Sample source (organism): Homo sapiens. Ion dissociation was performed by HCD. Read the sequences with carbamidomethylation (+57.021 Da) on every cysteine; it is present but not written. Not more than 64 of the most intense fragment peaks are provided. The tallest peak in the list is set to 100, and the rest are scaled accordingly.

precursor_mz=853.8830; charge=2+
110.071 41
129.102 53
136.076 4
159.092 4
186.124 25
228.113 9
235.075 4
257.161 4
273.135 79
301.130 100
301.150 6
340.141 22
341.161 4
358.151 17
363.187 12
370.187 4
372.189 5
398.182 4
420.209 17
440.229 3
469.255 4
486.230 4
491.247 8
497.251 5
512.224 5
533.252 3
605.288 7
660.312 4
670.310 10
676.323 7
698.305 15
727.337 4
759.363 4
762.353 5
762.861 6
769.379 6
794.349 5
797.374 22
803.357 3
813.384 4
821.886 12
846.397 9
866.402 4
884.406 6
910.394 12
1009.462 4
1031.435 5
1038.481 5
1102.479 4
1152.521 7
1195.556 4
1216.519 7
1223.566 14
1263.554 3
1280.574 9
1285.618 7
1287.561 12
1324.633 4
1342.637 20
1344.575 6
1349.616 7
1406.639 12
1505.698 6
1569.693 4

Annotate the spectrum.
| m/z | ion |
|---|---|
| 301.130 | b2 |
| 273.135 | a2 |
| 110.071 | immonium H |
| 186.124 | internal GK |
| 340.141 | b3-H2O |
| 797.374 | b7 |
| 1342.637 | y14-CH4SO |
| 420.209 | y4 |
| 358.151 | b3 |
| 698.305 | b6 |
| 1223.566 | b12-CH4SO |
| 363.187 | y3 |
| 821.886 | p-CH4SO++ |
| 1287.561 | b12 |
| 1406.639 | y14 |
| 910.394 | y9 |
| 670.310 | a6 |
| 846.397 | y9-CH4SO |
| 1280.574 | b13-CH4SO |
| 491.247 | y5 |
| 1285.618 | y13-CH4SO |
| 1216.519 | b11 |
| 1152.521 | b11-CH4SO |
| 676.323 | y7 |
| 605.288 | y6 |
| 1349.616 | y13 |
| 301.150 | internal GKD |
| 769.379 | a7 |
| 1344.575 | b13 |
| 1505.698 | y15-CH4SO |
| 884.406 | b8 |
| 1038.481 | b10-CH4SO |
| 372.189 | internal AGKD |
| 512.224 | b5 |
| 794.349 | b15++ |
| 1031.435 | b9 |
| 257.161 | internal AGK |
| 159.092 | immonium W |
| 866.402 | b8-H2O |
| 1102.479 | b10 |
| 341.161 | internal PGW |
| 1009.462 | y10 |
| 1569.693 | y15 |
| 759.363 | y8-CH4SO |
| 398.182 | internal GPGW |
| 136.076 | immonium Y |
| 235.075 | internal SM(+15.99) |
| 440.229 | internal PGWV |

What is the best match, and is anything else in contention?
HYGPGWVSM(+15.99)ANAGKDT
Certainty: 0.99

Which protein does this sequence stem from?
Peptidyl-prolyl cis-trans isomerase B (PPIB, P23284), residues 132 to 147.

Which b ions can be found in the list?
b2, b3, b5, b6, b7, b8, b9, b10, b11, b12, b13 and b15.